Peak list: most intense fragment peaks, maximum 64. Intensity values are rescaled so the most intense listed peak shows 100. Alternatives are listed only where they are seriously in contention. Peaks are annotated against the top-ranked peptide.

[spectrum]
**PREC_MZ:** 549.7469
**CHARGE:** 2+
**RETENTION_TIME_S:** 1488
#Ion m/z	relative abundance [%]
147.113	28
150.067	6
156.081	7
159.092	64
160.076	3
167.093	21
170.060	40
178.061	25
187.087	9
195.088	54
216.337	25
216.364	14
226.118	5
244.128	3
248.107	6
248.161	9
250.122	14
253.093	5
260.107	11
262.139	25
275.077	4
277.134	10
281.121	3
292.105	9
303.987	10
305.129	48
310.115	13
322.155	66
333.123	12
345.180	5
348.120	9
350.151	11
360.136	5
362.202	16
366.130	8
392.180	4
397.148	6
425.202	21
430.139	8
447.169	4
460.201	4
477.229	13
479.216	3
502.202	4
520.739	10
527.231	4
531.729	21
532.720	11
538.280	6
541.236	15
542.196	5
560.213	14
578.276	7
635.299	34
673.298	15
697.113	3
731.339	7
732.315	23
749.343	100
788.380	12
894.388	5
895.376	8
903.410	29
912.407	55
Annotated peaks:
749.34 → y7
322.16 → a2
159.09 → immonium W
912.41 → y8
635.30 → y6
147.11 → y1
732.32 → y7-NH3
362.20 → y3
541.24 → parent-NH3(2+)
477.23 → y4
350.15 → b2
248.16 → y2
895.38 → y8-NH3
731.34 → y7-H2O
578.28 → y5
894.39 → y8-H2O
345.18 → y3-NH3
460.20 → y4-NH3
447.17 → b3-NH3
Ranking:
1. WYNGTDNTK (99%)
Formula: C48H67N13O17
Calculated mass: 1097.4778 Da
Explained intensity: 45%
Bond coverage: 8 of 8
Protein match: Aspartate aminotransferase (got1, Q7ZUW8)
Taxon: Danio rerio

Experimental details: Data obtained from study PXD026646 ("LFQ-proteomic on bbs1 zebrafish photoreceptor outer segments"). Sample organism: Danio rerio. Study of the role of Bbs1/BBSome in zebrafish photoreceptor outer segment protein composition. Outer segments were mechanically isolated and sucrose-gradient enriched from adult (5 month) zygotic bbs1 mutants and wild-type sibling controls (4 pooled samples each) and analysed by label-free quantitative proteomics. Sample details: material: photoreceptor outer segments (retina); genotype: bbs1 knockout; time: adult, 5 months; extract: sucrose gradient enriched outer segments. For digestion, trypsin was used. Fragmentation was carried out by HCD, with Q Exactive HF as the instrument.